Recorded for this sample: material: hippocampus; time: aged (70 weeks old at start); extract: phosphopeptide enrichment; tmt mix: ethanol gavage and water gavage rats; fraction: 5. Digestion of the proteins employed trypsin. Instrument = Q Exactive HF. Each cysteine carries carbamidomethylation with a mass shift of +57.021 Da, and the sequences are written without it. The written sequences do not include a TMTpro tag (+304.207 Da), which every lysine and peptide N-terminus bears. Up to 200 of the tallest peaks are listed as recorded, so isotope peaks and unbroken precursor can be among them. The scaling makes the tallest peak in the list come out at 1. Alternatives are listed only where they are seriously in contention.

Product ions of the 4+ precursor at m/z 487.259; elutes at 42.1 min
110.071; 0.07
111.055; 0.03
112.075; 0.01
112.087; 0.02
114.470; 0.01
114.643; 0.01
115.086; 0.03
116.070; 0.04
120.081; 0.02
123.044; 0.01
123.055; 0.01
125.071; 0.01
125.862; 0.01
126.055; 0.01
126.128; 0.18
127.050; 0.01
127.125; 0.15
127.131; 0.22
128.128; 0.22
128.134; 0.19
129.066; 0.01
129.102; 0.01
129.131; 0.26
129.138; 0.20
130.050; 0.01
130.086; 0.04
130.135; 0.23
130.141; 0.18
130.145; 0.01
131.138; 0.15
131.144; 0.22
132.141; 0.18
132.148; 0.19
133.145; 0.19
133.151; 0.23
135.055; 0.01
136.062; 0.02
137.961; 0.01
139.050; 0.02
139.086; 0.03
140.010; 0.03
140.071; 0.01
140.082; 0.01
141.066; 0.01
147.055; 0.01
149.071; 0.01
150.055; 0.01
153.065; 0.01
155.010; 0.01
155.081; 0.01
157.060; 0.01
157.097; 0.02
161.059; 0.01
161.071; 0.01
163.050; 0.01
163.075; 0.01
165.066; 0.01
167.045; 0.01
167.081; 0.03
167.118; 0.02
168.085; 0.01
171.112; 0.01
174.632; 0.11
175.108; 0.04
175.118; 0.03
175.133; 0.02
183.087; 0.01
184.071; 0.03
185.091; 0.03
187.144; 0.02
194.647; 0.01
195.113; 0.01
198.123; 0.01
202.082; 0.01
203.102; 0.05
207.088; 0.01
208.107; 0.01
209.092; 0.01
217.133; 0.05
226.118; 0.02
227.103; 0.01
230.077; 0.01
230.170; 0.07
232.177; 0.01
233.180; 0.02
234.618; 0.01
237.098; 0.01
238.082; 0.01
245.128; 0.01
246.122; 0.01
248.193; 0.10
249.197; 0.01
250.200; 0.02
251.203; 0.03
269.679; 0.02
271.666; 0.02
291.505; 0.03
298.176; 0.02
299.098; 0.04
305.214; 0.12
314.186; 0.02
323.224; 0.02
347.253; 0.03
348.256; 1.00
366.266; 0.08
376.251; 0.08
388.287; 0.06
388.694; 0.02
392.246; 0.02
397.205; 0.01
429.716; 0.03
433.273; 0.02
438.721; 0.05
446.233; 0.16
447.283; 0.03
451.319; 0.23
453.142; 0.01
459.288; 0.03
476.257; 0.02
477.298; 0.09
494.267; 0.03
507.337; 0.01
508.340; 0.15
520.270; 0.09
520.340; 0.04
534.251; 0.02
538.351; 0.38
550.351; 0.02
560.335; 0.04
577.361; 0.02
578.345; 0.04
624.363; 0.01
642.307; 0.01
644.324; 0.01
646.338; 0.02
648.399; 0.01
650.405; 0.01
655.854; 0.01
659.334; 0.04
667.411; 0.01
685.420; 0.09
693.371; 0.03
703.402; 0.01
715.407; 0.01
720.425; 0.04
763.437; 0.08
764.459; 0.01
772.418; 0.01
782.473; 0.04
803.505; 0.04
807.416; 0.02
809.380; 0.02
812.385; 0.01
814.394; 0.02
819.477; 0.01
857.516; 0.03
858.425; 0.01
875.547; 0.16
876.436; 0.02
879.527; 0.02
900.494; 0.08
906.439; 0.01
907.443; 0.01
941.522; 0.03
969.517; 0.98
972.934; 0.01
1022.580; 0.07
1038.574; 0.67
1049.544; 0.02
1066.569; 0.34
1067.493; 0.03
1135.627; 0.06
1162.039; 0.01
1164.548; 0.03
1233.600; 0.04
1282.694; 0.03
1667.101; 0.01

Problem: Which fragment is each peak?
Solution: 451.319 is y1+ +K, 538.351 is y2+ +S, 269.679 is y2++, 685.420 is y3+ +F, 782.473 is y4+ +P, 879.527 is y5+ +P, 392.246 is b1+ +S, 763.437 is b4+ +SQR, 900.494 is b5+ +H, 1067.493 is b6+ +S(+79.97), 534.251 is b6++, 1164.548 is b7+ +P, 520.340 is y2-H2O+, 667.411 is y3-H2O+, 764.459 is y4-H2O+, 969.517 is b6-H3PO4+, 1066.569 is b7-H3PO4+, 655.854 is b9-H3PO4++, 110.071 is immonium H, 112.087 is immonium R-NH3, 120.081 is immonium F, 305.214 is cleaved tag, 126.128 is reporter ion, 127.125 is reporter ion, 127.131 is reporter ion, 128.128 is reporter ion, 128.134 is reporter ion, 129.131 is reporter ion, 129.138 is reporter ion, 130.135 is reporter ion, 130.141 is reporter ion, 130.145 is reporter ion, 131.138 is reporter ion, 131.144 is reporter ion, 132.141 is reporter ion, 132.148 is reporter ion, 133.145 is reporter ion, 133.151 is reporter ion

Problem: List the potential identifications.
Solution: SSQRHS(+79.97)PPFSK, 99%

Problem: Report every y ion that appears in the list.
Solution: y1, y2, y3, y4 and y5.

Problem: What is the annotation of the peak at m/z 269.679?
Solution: Assignment for m/z 269.679: y2++, i.e. the last 2 residues (SK), charge 2+.